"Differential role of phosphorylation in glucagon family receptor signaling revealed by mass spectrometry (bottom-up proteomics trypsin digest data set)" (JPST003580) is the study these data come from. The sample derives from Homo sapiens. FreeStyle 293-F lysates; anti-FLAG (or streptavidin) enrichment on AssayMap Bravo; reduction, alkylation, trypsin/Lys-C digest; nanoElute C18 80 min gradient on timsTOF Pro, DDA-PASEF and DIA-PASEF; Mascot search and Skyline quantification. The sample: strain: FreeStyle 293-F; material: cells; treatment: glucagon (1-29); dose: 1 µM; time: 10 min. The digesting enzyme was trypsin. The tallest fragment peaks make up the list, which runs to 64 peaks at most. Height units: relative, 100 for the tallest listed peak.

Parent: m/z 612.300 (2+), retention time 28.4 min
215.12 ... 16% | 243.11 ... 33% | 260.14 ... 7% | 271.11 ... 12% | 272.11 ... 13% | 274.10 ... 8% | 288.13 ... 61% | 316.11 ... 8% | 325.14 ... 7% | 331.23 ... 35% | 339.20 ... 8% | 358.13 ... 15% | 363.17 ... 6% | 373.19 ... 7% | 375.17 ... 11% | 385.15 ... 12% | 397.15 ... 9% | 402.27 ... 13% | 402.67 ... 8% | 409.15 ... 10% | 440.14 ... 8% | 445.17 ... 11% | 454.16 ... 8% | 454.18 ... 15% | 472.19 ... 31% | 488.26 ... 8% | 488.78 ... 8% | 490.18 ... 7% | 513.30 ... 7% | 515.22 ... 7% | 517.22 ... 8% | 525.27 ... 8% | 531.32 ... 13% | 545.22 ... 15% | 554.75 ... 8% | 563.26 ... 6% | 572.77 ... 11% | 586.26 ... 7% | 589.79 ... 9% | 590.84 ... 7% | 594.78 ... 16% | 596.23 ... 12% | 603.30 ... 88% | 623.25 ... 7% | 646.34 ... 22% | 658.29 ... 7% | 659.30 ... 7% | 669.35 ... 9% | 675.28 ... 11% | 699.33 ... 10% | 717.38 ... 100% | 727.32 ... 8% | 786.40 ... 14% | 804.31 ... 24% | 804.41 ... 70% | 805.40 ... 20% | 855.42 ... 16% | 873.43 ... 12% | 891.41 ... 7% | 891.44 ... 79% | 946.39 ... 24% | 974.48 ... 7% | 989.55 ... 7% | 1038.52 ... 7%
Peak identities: 274.10 internal SAD, 331.23 y3, 402.27 y4, 513.30 y5-H2O, 531.32 y5, 603.30 p-H2O 2+, 646.34 y6, 675.28 b6-H2O, 717.38 y7, 786.40 y8-H2O, 804.31 b7-H2O, 804.41 y8, 873.43 y9-H2O, 891.44 y9, 946.39 b9-H2O, 1038.52 y10
Call: [+57.0215]-QFSSADEAALK
Conf.: 0.90
Close rivals: -
PTMs: carbamidomethylation on the N-terminus | Explained intensity: 49% | Protein: Methylcrotonoyl-CoA carboxylase beta chain, mitochondrial (MCCC2, Q9HCC0) | Position in protein: 496-506 | Organism: Homo sapiens | Precursor neutral mass: 1222.585 Da